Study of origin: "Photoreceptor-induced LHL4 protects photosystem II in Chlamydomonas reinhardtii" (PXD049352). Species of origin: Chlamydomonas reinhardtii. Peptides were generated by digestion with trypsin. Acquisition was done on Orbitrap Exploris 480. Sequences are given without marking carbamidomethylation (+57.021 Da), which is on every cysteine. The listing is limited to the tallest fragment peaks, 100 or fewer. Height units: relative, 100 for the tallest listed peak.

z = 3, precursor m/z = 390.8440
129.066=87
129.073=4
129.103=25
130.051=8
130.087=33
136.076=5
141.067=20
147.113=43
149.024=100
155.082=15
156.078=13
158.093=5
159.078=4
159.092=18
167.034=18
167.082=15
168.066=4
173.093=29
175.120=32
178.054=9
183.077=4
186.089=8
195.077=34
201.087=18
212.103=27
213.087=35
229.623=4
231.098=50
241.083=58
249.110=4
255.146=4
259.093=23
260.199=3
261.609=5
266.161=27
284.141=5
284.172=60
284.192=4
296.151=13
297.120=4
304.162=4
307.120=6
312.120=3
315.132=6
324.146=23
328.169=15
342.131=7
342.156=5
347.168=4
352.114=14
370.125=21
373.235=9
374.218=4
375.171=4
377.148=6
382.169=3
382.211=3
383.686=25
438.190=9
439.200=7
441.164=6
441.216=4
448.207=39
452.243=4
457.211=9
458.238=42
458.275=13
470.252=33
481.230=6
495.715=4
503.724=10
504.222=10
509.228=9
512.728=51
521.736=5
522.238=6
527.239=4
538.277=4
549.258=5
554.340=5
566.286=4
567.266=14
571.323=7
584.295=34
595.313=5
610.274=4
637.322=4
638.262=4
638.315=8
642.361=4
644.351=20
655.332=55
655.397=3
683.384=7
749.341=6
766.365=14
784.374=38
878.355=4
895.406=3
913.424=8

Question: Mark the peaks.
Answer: 129.066 [b2]; 129.103 [y1-H2O]; 130.087 [y1-NH3]; 147.113 [y1]; 159.092 [imm. W]; 266.161 [y2-H2O]; 284.141 [y4-NH3^2+]; 284.172 [y2]; 297.120 [internal-EAN-H2O]; 315.132 [internal-EAN]; 328.169 [y5^2+]; 383.686 [y6-H2O^2+]; 438.190 [internal-NWH]; 448.207 [y7-H2O^2+]; 452.243 [y3-H2O]; 457.211 [y7^2+]; 470.252 [y3]; 509.228 [internal-ANWH]; 512.728 [y8-H2O^2+]; 521.736 [y8^2+]; 522.238 [y8^2+ isotope]; 566.286 [y4-H2O]; 567.266 [y4-NH3]; 584.295 [y4]; 655.332 [y5]; 766.365 [y6-H2O]; 784.374 [y6]; 895.406 [y7-H2O]; 913.424 [y7]

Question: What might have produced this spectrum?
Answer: GAEEEANWHK
Confidence: high